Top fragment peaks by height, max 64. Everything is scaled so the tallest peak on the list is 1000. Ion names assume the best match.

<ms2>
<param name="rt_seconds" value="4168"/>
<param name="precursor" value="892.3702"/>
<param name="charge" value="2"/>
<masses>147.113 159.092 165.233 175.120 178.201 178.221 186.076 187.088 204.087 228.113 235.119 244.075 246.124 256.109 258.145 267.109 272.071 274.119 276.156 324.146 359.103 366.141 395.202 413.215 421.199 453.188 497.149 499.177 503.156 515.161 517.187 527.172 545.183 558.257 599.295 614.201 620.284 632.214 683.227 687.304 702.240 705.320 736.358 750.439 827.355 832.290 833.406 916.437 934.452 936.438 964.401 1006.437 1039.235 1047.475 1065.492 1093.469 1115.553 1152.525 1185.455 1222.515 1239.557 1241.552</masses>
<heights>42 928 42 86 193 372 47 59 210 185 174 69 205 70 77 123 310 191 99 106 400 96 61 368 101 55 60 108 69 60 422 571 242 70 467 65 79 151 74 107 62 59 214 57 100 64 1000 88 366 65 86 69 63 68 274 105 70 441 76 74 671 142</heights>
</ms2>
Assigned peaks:
y1: 147.113
y2: 276.156
y3: 413.215
y4: 599.295
y5: 736.358
y6: 833.406
y7: 934.452
y8: 1065.492
y9: 1152.525
y10: 1239.557
y10 2+: 620.284
b2: 272.071
b3: 359.103
b4: 545.183
b5: 632.214
b10: 1185.455
y2-H2O: 258.145
y3-H2O: 395.202
y7-H2O: 916.437
y8-H2O: 1047.475
b4-H2O: 527.172
b5-H2O: 614.201
a2: 244.075
a4: 517.187
int. PH: 235.119
int. SW-CO: 246.124
int. SW-H2O: 256.109
int. HE: 267.109
int. SW: 274.119
int. HW: 324.146
int. PHW: 421.199
int. WHE: 453.188
int. PHWH: 558.257
int. PHWHE: 687.304
Imm-W: 159.092
Possible sequences: {"C(cam)Q(-nh3)SWSSMTPHWHEK": "75%"}

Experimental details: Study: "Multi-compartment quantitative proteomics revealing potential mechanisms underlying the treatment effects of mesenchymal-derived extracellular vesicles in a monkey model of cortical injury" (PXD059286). Taxon: Macaca mulatta. Sample conditions: material: depleted plasma; health: cortical injury of primary motor cortex; time: 14 days after injury (before second infusion). For digestion, trypsin was used. Run on Orbitrap Fusion Lumos, fragmented with HCD.